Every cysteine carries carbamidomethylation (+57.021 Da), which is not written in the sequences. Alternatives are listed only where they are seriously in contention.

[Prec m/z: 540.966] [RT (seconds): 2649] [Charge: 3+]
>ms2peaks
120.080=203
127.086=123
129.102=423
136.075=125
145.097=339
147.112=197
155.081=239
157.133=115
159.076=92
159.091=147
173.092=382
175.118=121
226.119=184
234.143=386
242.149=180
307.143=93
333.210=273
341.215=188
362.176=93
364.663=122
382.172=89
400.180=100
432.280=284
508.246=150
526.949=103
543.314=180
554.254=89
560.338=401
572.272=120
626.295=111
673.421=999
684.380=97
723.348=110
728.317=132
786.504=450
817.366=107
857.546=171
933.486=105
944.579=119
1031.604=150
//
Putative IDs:
1) ATASSTASSAILQVVSK (confidence 0.99)
Modifications: none | Molecular formula: C68H121N19O26 | Matched intensity: 74% | Bond coverage: 11 of 16 | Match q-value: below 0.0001 | Source protein: E3 ubiquitin-protein ligase hecd-1 (hecd-1, V6CLA2) | Measured neutral mass: 1619.876 Da
Marked peaks: y1-H2O 129.102, a2 145.097, y1 147.112, b2-H2O 155.081, int AS 159.076, b2 173.092, b3-H2O 226.119, y2 234.143, int LQ 242.149, y3 333.210, int LQV 341.215, b5-H2O 400.180, y4 432.280, y5-NH3 543.314, y5 560.338, b7-H2O 572.272, y6 673.421, y7 786.504, b10-H2O 817.366, y8 857.546, y9 944.579, y10 1031.604

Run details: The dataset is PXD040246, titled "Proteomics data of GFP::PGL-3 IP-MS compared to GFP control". Organism: Caenorhabditis elegans. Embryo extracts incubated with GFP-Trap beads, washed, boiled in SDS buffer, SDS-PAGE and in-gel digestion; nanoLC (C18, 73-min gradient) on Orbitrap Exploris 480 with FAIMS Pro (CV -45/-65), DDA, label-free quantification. Conditions of this sample: material: embryos; treatment: heat stress (26 °C); extract: GFP-Trap immunoprecipitation. Enzyme: trypsin. The spectra come from Orbitrap Exploris 480, and fragmentation was by HCD.